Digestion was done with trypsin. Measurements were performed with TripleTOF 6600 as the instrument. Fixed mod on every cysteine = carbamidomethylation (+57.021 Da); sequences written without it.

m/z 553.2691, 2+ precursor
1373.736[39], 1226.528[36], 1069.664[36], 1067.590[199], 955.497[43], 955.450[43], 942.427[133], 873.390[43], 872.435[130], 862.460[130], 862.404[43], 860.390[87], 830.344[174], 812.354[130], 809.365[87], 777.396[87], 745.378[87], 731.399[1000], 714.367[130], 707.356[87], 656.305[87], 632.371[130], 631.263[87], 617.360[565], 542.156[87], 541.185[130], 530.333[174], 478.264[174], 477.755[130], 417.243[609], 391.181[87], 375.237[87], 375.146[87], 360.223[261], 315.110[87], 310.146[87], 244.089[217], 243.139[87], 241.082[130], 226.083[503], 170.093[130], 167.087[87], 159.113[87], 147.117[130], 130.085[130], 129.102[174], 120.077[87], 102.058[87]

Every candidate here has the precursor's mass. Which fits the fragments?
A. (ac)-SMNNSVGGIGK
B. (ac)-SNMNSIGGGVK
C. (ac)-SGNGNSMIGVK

Answer: B ((ac)-SNMNSIGGGVK). For the b and y ions, the match counts are 3 for A, 7 for B and 0 for C.

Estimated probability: 99%
What each peak is: {"129.102": "y1-H2O", "130.085": "y1-NH3", "226.083": "b2-H2O", "244.089": "b2", "360.223": "y4", "417.243": "y5", "530.333": "y6", "617.360": "y7", "714.367": "y8-NH3", "731.399": "y8", "862.460": "y9"}